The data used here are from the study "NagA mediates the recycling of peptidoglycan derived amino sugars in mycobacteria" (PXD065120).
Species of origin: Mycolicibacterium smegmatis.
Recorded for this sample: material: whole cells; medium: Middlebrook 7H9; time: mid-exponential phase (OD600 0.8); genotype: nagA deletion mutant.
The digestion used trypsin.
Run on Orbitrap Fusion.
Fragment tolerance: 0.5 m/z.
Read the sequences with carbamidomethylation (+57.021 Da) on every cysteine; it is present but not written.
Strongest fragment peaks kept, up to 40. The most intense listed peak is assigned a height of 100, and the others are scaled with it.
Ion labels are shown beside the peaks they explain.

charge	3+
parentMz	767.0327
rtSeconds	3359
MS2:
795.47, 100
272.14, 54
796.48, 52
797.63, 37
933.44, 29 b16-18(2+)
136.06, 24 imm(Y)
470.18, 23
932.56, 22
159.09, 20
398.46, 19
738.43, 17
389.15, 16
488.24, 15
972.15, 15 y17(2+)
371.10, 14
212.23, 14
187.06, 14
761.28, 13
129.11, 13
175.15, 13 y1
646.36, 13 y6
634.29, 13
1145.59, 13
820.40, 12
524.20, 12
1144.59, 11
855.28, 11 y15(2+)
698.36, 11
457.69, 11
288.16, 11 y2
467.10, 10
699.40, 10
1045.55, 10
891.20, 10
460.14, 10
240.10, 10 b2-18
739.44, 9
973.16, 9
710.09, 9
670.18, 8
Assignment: QEVYADSRPLTDYDETGALR 90%
Mods: none
Molecular formula: C98H151N27O37
Monoisotopic mass: 2298.0764 Da
Mass error: -0.1 ppm
Protein: Integral membrane protein (MSMEI_6600, I7GG50)
Precursor neutral mass: 2298.076 Da
Order not shown by the fragments: Q1-V3, Y4-A5, D6-D14, E15-A18